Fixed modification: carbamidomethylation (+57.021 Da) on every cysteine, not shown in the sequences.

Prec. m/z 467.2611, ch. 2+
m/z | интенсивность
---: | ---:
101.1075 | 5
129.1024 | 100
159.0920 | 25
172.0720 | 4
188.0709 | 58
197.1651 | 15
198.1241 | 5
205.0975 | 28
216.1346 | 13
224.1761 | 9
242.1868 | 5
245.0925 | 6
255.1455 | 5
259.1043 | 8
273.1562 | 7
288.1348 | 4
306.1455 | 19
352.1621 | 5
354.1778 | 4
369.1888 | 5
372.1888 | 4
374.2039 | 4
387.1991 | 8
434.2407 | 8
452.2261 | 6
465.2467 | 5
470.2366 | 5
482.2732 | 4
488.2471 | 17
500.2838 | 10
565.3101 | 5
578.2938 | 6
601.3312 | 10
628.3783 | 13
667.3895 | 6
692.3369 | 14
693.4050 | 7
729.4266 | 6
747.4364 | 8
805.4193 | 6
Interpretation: KLNGSKTW
Estimated probability: 99%
Monoisotopic mass: 932.5080 Da
Backbone bonds with an ion: 6 of 7
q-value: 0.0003
Organism: Caenorhabditis elegans
Order not fixed by the main ion series: G4-S5
Annotated peaks:
a1	101.1075
W immonium	159.0920
b4-H2O++	198.1241
y1	205.0975
b2-H2O	224.1761
b2	242.1868
int. GSK-H2O	255.1455
int. NGS	259.1043
int. GSK	273.1562
y2-H2O	288.1348
y2	306.1455
int. LNGS	372.1888
int. GSKT	374.2039
int. NGSK	387.1991
y3	434.2407
b5-H2O	482.2732
b5	500.2838
y5	578.2938
b6	628.3783
y6	692.3369
b7	729.4266
y7	805.4193

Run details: The biological source of the sample is Caenorhabditis elegans. Meiotic nuclei isolated from young adults; anti-HA immunoprecipitation of SYP-4::HA, SDS-PAGE, in-gel trypsin or chymotrypsin digestion; nanoLC C18 (HSS T3) coupled to Orbitrap Fusion Lumos, positive mode, data-dependent MS/MS; Mascot search with phospho (STY). Experimental condition: strain: syp-4::ha(ie29); gfp::cosa-1(meIs8); genotype: HA-tagged SYP-4, GFP-tagged COSA-1; material: meiotic nuclei from germline; time: young adult (48 hours after L1); medium: peptone-enriched nematode growth medium with E. coli OP50; treatment: bait: anti-HA antibody (SYP-4::HA); extract: anti-HA immunoprecipitation, in-gel digestion. Digested with chymotrypsin.